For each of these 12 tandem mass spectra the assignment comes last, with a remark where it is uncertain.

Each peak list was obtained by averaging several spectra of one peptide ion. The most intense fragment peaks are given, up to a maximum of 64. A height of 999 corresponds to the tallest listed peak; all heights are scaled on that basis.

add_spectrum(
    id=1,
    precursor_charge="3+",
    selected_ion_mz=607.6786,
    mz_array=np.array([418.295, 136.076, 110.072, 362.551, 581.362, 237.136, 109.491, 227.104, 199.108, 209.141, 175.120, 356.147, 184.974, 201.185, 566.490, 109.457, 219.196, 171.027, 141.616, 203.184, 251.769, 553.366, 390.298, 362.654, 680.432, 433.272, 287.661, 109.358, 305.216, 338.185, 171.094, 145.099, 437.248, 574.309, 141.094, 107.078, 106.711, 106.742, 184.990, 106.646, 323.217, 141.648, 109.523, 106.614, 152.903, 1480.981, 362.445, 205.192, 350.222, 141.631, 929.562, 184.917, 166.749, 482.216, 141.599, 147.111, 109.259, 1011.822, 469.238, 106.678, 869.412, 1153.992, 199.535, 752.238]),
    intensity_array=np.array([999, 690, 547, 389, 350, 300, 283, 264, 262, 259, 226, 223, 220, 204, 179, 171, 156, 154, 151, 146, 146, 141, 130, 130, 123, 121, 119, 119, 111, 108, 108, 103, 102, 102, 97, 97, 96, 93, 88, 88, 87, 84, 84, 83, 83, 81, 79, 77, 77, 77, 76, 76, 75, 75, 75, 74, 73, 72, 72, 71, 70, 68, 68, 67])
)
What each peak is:
| m/z | ion |
|---|---|
| 175.12 | y_1 |
| 338.19 | y_2 |
| 437.25 | y_3 |
| 574.31 | y_4 |
| 287.66 | y_4++ |
| 418.30 | b_1 |
| 581.36 | b_2 |
| 680.43 | b_3 |
| 390.30 | a_1 |
| 553.37 | a_2 |
| 350.22 | internal LVH |
| 356.15 | internal PEE |
| 469.24 | internal PEEL |
| 110.07 | immonium H |
| 136.08 | immonium Y |
| 305.22 | intact tag |
Rank 1: [iTRAQ8plex]-LYVPEELVHVYR (confident)
PTMs: an iTRAQ 8-plex tag on the N-terminus
Elemental formula: C79[13C]7H133N20[15N]O22
Intensity explained: 40%

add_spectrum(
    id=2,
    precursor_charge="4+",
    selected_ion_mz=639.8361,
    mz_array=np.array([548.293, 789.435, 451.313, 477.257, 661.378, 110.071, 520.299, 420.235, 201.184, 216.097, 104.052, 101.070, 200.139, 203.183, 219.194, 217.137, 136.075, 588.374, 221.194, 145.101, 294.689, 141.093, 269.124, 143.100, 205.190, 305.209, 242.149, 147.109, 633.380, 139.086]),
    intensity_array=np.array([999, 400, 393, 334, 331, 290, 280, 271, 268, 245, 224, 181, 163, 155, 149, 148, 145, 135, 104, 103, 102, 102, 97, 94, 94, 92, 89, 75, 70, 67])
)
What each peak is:
| m/z | ion |
|---|---|
| 451.31 | y_1 |
| 588.37 | y_2 |
| 294.69 | y_2++ |
| 420.24 | b_1 |
| 477.26 | b_2 |
| 548.29 | b_3 |
| 661.38 | b_4 |
| 789.44 | b_5 |
| 520.30 | a_3 |
| 633.38 | a_4 |
| 216.10 | internal TN |
| 242.15 | internal LQ |
| 101.07 | immonium Q |
| 104.05 | immonium M |
| 110.07 | immonium H |
| 136.08 | immonium Y |
| 305.21 | intact tag |
Rank 1: [iTRAQ8plex]-DGALQMLATNIEYDEHK[iTRAQ8plex] (fairly confident)
PTMs: an iTRAQ 8-plex tag on the N-terminus and an iTRAQ 8-plex tag on K17
Elemental formula: C97[13C]14H178N28[15N]2O36S
Intensity explained: 74%

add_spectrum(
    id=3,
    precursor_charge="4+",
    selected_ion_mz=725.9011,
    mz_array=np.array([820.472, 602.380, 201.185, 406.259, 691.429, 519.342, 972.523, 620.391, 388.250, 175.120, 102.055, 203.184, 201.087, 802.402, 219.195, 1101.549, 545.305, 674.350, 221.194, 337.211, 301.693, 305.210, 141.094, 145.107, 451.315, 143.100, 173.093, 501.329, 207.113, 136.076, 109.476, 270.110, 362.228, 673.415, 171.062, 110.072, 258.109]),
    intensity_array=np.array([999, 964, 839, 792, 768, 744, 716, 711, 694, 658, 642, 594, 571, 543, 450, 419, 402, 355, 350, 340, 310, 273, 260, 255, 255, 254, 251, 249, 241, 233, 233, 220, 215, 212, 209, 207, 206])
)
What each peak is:
| m/z | ion |
|---|---|
| 175.12 | y_1 |
| 545.31 | y_4 |
| 674.35 | y_5 |
| 802.40 | y_6 |
| 972.52 | y_8 |
| 1101.55 | y_9 |
| 406.26 | b_1 |
| 519.34 | b_2 |
| 620.39 | b_3 |
| 691.43 | b_4 |
| 820.47 | b_5 |
| 501.33 | b_2-H2O |
| 602.38 | b_3-H2O |
| 673.42 | b_4-H2O |
| 173.09 | internal TA |
| 201.09 | internal AE |
| 258.11 | internal QE |
| 102.06 | immonium E |
| 305.21 | intact tag |
Rank 1: [iTRAQ8plex]-TLTAEAESFLK[iTRAQ8plex]EGIQEQLER (confident)
PTMs: an iTRAQ 8-plex tag on the N-terminus and an iTRAQ 8-plex tag on K11
Elemental formula: C113[13C]14H210N32[15N]2O42
Intensity explained: 63%

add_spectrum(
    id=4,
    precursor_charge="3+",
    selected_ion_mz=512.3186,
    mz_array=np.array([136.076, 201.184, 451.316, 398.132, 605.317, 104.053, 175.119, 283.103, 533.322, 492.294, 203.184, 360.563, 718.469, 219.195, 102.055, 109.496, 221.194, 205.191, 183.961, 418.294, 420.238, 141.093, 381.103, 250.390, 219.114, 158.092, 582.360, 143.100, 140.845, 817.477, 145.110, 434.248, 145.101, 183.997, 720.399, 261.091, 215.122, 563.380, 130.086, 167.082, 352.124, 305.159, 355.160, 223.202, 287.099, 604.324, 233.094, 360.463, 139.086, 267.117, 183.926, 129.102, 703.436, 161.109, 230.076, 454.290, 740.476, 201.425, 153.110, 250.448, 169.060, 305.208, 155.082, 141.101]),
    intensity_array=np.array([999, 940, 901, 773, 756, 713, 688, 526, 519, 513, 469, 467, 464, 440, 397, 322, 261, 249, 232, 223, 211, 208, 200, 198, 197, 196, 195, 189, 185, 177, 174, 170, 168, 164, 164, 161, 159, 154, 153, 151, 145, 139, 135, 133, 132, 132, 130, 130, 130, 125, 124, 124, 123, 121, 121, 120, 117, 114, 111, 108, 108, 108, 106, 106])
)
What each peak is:
| m/z | ion |
|---|---|
| 451.32 | y_1 |
| 718.47 | y_4 |
| 420.24 | b_1 |
| 605.32 | b_3 |
| 817.48 | b_5 |
| 305.21 | intact tag |
Rank 1: [iTRAQ8plex]-DANIVPGIK[iTRAQ8plex] (fairly confident)
PTMs: an iTRAQ 8-plex tag on the N-terminus and an iTRAQ 8-plex tag on K9
Elemental formula: C55[13C]14H119N17[15N]2O19
Intensity explained: 15%

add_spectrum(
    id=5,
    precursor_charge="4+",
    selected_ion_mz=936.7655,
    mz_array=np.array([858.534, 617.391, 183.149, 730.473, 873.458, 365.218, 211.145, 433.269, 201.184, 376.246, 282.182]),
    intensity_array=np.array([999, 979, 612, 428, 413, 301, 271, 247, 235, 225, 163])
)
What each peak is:
| m/z | ion |
|---|---|
| 376.25 | b_1 |
| 433.27 | b_2 |
| 617.39 | b_4 |
| 730.47 | b_5 |
| 858.53 | b_6 |
| 873.46 | y_8-CH4SO |
| 183.15 | internal PI-CO |
| 211.15 | internal PI |
| 282.18 | internal PIA |
Rank 1: [iTRAQ8plex]-AGLALQPIATALFANSPFTEGK[iTRAQ8plex]PNGFLSM[Oxidation]R (tentative)

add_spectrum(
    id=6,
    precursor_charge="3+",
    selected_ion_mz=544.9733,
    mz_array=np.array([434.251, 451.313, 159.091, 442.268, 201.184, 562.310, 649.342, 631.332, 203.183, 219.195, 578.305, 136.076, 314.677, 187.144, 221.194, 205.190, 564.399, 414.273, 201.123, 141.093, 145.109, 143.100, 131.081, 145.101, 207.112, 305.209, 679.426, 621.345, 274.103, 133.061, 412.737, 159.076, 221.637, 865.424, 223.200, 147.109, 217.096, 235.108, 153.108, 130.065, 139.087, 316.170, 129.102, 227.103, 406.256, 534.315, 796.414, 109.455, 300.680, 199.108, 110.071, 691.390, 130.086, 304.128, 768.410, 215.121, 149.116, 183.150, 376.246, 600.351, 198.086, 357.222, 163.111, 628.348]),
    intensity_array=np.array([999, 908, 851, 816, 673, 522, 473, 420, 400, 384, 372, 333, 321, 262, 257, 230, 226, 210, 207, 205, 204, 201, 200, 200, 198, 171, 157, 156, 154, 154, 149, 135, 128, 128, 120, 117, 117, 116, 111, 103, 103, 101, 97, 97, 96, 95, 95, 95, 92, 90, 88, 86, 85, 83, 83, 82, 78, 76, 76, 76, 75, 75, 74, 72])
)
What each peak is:
| m/z | ion |
|---|---|
| 451.31 | y_1 |
| 564.40 | y_2 |
| 679.43 | y_3 |
| 434.25 | b_1 |
| 562.31 | b_2 |
| 649.34 | b_3 |
| 796.41 | b_4 |
| 631.33 | b_3-H2O |
| 865.42 | b_5-H2O |
| 406.26 | a_1 |
| 534.32 | a_2 |
| 621.35 | a_3 |
| 768.41 | a_4 |
| 274.10 | internal SAD |
| 305.21 | intact tag |
Rank 1: [iTRAQ8plex]-EQSFSADLK[iTRAQ8plex] (confident)
PTMs: an iTRAQ 8-plex tag on the N-terminus and an iTRAQ 8-plex tag on K9
Elemental formula: C58[13C]14H117N17[15N]2O23
Intensity explained: 33%

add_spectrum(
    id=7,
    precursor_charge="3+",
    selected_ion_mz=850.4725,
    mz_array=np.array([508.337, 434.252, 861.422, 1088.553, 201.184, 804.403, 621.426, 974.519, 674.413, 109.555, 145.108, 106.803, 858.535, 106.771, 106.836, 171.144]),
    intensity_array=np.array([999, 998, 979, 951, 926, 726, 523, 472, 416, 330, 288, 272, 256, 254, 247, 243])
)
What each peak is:
| m/z | ion |
|---|---|
| 508.34 | y_2 |
| 621.43 | y_3 |
| 434.25 | b_1 |
| 804.40 | b_5 |
| 861.42 | b_6 |
| 974.52 | b_7 |
| 1088.55 | b_8 |
Rank 1: [iTRAQ8plex]-ETGPDGLNIADNVSQLIGK[iTRAQ8plex] (fairly confident)
PTMs: an iTRAQ 8-plex tag on the N-terminus and an iTRAQ 8-plex tag on K19
Elemental formula: C96[13C]14H185N29[15N]2O37
Intensity explained: 64%

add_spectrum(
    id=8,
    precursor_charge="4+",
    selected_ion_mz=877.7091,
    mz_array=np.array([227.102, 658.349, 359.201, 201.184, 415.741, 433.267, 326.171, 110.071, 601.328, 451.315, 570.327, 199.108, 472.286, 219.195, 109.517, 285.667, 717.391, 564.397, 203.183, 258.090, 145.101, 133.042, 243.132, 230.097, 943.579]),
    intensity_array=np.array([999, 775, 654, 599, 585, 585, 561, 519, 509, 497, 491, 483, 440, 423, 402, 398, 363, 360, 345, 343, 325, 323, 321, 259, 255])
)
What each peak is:
| m/z | ion |
|---|---|
| 451.32 | y_1 |
| 564.40 | y_2 |
| 433.27 | b_1 |
| 570.33 | b_2 |
| 285.67 | b_2++ |
| 717.39 | b_3 |
| 359.20 | b_3++ |
| 415.74 | b_4++ |
| 472.29 | b_5++ |
| 601.33 | b_7++ |
| 658.35 | b_8++ |
| 199.11 | internal TP |
| 227.10 | internal PE |
| 230.10 | internal C[Carbamidomethyl]P-CO |
| 243.13 | internal LE |
| 258.09 | internal C[Carbamidomethyl]P |
| 326.17 | internal PEV |
| 110.07 | immonium H |
| 133.04 | immonium C(cam) |
Rank 1: [iTRAQ8plex]-QHFILEENMLEVDC[Carbamidomethyl]PC[Carbamidomethyl]VTPEVVLK[iTRAQ8plex] (fairly confident)
PTMs: an iTRAQ 8-plex tag on the N-terminus, carbamidomethylation on C14, carbamidomethylation on C16 and an iTRAQ 8-plex tag on K24
Elemental formula: C141[13C]14H251N37[15N]2O46S3
Intensity explained: 80%

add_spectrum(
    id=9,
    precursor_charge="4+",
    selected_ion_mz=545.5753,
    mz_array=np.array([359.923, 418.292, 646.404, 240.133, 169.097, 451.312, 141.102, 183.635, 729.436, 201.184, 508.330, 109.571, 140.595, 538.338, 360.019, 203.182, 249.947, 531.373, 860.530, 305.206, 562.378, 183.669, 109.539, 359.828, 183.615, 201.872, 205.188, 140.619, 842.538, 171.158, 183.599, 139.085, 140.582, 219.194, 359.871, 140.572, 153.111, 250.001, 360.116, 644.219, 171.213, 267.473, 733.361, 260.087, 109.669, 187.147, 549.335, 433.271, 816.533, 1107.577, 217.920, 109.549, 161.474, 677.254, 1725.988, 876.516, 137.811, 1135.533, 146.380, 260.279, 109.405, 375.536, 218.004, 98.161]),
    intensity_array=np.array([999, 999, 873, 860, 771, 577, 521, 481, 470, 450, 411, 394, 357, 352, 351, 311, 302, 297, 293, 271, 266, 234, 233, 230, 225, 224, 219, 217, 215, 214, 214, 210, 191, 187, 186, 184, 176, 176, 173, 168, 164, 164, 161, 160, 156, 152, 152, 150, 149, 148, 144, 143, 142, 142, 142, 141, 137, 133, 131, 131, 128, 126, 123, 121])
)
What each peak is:
| m/z | ion |
|---|---|
| 451.31 | y_1 |
| 538.34 | y_2 |
| 1107.58 | y_9 |
| 418.29 | b_1 |
| 531.37 | b_2 |
| 646.40 | b_3 |
| 860.53 | b_5 |
| 729.44 | b_4-H2O |
| 240.13 | internal PAA |
| 260.09 | internal SGD |
| 305.21 | intact tag |
Rank 1: [iTRAQ8plex]-LLDTILVPAAASGDSK[iTRAQ8plex] (fairly confident)
PTMs: an iTRAQ 8-plex tag on the N-terminus and an iTRAQ 8-plex tag on K16
Elemental formula: C83[13C]14H167N23[15N]2O30
Intensity explained: 30%

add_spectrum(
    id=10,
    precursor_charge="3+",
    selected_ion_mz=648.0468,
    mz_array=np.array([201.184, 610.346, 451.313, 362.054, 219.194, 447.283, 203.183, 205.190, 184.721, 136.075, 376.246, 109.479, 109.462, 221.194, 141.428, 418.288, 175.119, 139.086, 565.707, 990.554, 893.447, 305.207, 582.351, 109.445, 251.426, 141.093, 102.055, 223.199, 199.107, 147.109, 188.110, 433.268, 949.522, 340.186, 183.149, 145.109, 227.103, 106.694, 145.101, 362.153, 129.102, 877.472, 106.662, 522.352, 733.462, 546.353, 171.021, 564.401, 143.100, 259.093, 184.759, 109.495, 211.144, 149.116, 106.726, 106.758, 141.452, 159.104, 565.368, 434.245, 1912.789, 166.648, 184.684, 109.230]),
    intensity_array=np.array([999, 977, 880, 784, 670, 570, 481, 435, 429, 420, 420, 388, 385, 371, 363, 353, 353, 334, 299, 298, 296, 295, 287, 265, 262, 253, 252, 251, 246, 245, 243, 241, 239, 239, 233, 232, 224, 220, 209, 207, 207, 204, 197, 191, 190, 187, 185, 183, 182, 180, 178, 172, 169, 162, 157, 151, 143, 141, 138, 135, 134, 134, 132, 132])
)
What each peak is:
| m/z | ion |
|---|---|
| 451.31 | y_1 |
| 522.35 | y_2 |
| 376.25 | b_1 |
| 447.28 | b_2 |
| 610.35 | b_3 |
| 949.52 | b_6 |
| 582.35 | a_3 |
| 340.19 | internal PIE |
| 102.06 | immonium E |
| 136.08 | immonium Y |
| 305.21 | intact tag |
Rank 1: [iTRAQ8plex]-AAYPIEFIPNAK[iTRAQ8plex] (confident)
PTMs: an iTRAQ 8-plex tag on the N-terminus and an iTRAQ 8-plex tag on K12
Elemental formula: C78[13C]14H144N20[15N]2O23
Intensity explained: 25%

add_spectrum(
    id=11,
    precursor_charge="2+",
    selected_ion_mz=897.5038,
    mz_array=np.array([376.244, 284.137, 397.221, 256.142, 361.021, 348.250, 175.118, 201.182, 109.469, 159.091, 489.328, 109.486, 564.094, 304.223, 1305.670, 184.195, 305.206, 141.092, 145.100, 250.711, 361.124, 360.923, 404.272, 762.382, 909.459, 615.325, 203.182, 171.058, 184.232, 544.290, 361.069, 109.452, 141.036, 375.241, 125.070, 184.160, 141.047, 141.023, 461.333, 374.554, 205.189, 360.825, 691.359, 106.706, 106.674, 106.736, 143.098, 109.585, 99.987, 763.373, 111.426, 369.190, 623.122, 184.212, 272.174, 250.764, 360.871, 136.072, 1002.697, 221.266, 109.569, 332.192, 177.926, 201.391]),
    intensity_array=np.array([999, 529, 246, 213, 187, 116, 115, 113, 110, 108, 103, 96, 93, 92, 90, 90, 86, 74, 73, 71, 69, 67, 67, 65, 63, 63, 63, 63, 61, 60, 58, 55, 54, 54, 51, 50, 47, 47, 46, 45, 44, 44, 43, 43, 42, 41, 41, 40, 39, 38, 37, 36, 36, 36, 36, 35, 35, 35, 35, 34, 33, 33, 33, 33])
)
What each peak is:
| m/z | ion |
|---|---|
| 175.12 | y_1 |
| 691.36 | y_5 |
| 762.38 | y_6 |
| 909.46 | y_7 |
| 1305.67 | y_10 |
| 376.24 | b_1 |
| 489.33 | b_2 |
| 348.25 | a_1 |
| 461.33 | a_2 |
| 332.19 | internal IFA |
| 397.22 | internal IPW |
| 544.29 | internal PWIF |
| 615.33 | internal PWIFA |
| 159.09 | immonium W |
| 305.21 | intact tag |
| 763.37 | y_6 13C |
Rank 1: [iTRAQ8plex]-AIPWIFAWTQTR (confident)
PTMs: an iTRAQ 8-plex tag on the N-terminus
Elemental formula: C80[13C]7H128N21[15N]O19
Intensity explained: 40%

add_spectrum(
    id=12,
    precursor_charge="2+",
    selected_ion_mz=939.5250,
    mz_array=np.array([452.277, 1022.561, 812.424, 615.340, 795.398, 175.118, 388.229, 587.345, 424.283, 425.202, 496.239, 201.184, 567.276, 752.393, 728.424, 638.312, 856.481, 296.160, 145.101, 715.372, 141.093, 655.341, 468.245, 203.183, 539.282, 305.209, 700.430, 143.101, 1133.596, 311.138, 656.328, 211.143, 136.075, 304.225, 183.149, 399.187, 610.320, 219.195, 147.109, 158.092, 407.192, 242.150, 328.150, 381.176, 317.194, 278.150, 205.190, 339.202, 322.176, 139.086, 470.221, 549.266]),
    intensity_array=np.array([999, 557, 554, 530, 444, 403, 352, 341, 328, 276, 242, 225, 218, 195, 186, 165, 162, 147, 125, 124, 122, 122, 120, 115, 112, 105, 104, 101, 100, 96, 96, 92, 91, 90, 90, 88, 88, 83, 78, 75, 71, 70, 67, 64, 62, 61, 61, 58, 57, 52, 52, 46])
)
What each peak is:
| m/z | ion |
|---|---|
| 175.12 | y_1 |
| 317.19 | y_3 |
| 388.23 | y_4 |
| 715.37 | y_7 |
| 812.42 | y_8 |
| 1022.56 | y_10 |
| 452.28 | b_1 |
| 615.34 | b_2 |
| 728.42 | b_3 |
| 856.48 | b_4 |
| 158.09 | y_1-NH3 |
| 795.40 | y_8-NH3 |
| 1133.60 | y_11-NH3 |
| 424.28 | a_1 |
| 587.35 | a_2 |
| 700.43 | a_3 |
| 183.15 | internal PL-CO |
| 211.14 | internal PL |
| 242.15 | internal LQ |
| 278.15 | internal PPT-H2O |
| 296.16 | internal PPT |
| 328.15 | internal PTE |
| 339.20 | internal LQP |
| 399.19 | internal PTEA |
| 425.20 | internal PPTE |
| 470.22 | internal PTEAA |
| 496.24 | internal PPTEA |
| 567.28 | internal PPTEAA |
| 136.08 | immonium Y |
| 305.21 | intact tag |
Rank 1: [iTRAQ8plex]-FYLQPLPPTEAAAR (confident)
PTMs: an iTRAQ 8-plex tag on the N-terminus
Elemental formula: C81[13C]7H136N21[15N]O23
Intensity explained: 75%

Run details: Source species: Arabidopsis thaliana. Peptide fragmentation: HCD.